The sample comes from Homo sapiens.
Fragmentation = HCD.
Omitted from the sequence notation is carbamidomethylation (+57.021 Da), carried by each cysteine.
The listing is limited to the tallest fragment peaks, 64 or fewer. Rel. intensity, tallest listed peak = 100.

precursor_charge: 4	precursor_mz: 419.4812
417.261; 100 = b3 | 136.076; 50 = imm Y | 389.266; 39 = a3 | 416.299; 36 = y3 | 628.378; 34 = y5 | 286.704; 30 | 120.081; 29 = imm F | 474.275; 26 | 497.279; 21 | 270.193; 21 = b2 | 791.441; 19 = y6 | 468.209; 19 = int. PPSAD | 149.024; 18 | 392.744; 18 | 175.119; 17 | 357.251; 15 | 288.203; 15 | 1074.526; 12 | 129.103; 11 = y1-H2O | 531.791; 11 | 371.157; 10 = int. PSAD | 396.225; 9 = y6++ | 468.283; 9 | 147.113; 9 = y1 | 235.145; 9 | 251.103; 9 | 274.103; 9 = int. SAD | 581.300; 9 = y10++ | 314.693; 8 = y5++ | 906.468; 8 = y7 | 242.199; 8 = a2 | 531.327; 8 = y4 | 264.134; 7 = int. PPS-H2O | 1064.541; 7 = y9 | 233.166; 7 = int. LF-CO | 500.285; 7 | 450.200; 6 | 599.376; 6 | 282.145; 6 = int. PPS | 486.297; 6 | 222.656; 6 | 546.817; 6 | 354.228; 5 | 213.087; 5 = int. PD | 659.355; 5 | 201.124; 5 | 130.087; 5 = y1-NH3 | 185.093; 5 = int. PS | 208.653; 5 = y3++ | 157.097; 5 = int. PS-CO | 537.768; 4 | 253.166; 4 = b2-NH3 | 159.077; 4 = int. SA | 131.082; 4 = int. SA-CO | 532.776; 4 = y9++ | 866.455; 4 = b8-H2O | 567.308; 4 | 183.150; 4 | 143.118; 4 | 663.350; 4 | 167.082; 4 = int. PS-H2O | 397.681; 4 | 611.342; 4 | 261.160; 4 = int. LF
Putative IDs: {"RLFPPSADYPDLRK": "very strong"}
PTMs: none | Calculated monoisotopic mass: 1673.8889 Da | Share of listed intensity explained: 64% | Backbone bonds with an ion: 10 of 13 | Taxon: Homo sapiens | Precursor neutral mass: 1673.896 Da